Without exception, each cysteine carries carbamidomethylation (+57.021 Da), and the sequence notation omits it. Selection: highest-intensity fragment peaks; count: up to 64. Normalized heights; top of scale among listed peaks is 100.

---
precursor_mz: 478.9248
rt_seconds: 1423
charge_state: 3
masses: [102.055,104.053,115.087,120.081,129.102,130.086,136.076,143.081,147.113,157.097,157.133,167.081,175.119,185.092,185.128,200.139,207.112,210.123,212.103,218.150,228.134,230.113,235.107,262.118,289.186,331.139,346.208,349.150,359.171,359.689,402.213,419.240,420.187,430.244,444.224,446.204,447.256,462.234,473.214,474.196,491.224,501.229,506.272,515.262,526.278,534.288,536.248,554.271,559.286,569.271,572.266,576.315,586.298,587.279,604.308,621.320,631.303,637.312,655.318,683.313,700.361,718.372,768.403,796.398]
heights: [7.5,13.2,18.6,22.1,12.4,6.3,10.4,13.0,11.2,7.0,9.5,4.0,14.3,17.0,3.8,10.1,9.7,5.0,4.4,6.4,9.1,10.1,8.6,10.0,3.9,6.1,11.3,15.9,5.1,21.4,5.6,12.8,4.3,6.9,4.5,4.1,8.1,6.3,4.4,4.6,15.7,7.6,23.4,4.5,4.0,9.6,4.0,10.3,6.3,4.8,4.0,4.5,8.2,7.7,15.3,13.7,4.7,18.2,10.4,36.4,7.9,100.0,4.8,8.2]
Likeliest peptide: AASFNIIPSSTGAAK
Probability: 99%
Calculated monoisotopic mass: 1433.7514 Da
Mass error: +0.8 ppm
Share of listed intensity explained: 66%
Measured neutral mass: 1433.753 Da
Residues the ladder does not order: F4-N5
Peaks accounted for: 115.09: a2+, 120.08: immonium F, 129.10: y1-H2O+, 130.09: y1-NH3+, 143.08: b2+, 147.11: y1+, 157.10: internal-PS-CO, 167.08: internal-PS-H2O, 185.09: internal-PS, 200.14: y2-H2O+, 207.11: internal-SF-CO, 212.10: b3-H2O+, 218.15: y2+, 228.13: internal-NI, 230.11: b3+, 235.11: internal-SF, 262.12: internal-FN, 289.19: y3+, 331.14: internal-SFN-H2O, 346.21: y4+, 349.15: internal-SFN, 359.17: b4-H2O+, 359.69: y8++, 420.19: internal-ASFN, 447.26: y5+, 462.23: internal-SFNI, 473.21: b5-H2O+, 474.20: b5-NH3+, 491.22: b5+, 501.23: internal-PSSTGA, 534.29: y6+, 576.32: a6+, 586.30: b6-H2O+, 587.28: b6-NH3+, 604.31: b6+, 621.32: y7+, 700.36: b7-NH3+, 718.37: y8+
Likely also present: RYYAEIMSPFR (3+, m/z 478.24): 175.12: y1+, 419.24: y3+, 506.27: y4+, 554.27: b4+, 637.31: y5+, 683.31: b5+, 796.40: b6+

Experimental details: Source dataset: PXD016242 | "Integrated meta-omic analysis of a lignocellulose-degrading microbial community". Recorded for this sample: organism: SEM1b microbial consortium (Ruminiclostridium thermocellum, Coprothermobacter proteolyticus, Methanothermobacter thermautotrophicus and others); material: cells from culture; medium: spruce cellulose medium; time: 13 h. Protein digestion was performed with trypsin. Recorded with HCD fragmentation (instrument: Q Exactive).